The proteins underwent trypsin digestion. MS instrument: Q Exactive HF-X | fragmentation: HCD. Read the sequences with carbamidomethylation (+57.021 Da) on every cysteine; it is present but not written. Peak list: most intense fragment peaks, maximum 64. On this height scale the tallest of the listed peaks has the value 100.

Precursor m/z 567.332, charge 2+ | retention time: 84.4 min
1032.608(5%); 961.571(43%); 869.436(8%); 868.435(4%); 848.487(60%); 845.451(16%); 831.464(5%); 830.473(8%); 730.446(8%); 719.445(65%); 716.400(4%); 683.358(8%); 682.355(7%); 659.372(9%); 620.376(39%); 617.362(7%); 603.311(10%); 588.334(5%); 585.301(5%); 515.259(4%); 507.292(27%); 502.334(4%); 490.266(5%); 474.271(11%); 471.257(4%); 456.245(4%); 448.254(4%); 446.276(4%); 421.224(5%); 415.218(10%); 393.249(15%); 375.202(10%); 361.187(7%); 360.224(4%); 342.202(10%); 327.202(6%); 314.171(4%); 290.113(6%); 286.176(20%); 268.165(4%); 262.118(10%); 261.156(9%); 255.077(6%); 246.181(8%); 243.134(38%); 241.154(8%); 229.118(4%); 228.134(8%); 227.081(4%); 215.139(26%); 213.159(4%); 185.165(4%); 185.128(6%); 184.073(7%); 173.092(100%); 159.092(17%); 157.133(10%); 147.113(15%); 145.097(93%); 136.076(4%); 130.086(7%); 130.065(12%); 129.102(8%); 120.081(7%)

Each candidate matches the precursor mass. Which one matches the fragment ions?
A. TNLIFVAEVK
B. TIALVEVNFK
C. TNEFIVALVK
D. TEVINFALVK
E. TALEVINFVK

Selected: E, TALEVINFVK.

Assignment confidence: confident, 99%
Annotated peaks:
120.08 → immonium F
129.10 → y1-18
130.09 → y1-17
145.10 → a2
147.11 → y1
157.13 → internal-AL-28
173.09 → b2
185.13 → internal-AL
185.17 → internal-VI-28
213.16 → internal-VI
215.14 → internal-LE-28
228.13 → internal-IN
229.12 → internal-EV
243.13 → internal-LE
246.18 → y2
262.12 → internal-NF
268.17 → b3-18
286.18 → b3
314.17 → internal-ALE
327.20 → internal-VIN
342.20 → internal-LEV
360.22 → y6^2
361.19 → internal-NFV
375.20 → internal-INF
393.25 → y3
415.22 → b4
456.25 → internal-EVIN
474.27 → internal-VINF
490.27 → y4-17
507.29 → y4
620.38 → y5
719.45 → y6
830.47 → y7-18
831.46 → y7-17
848.49 → y7
961.57 → y8
1032.61 → y9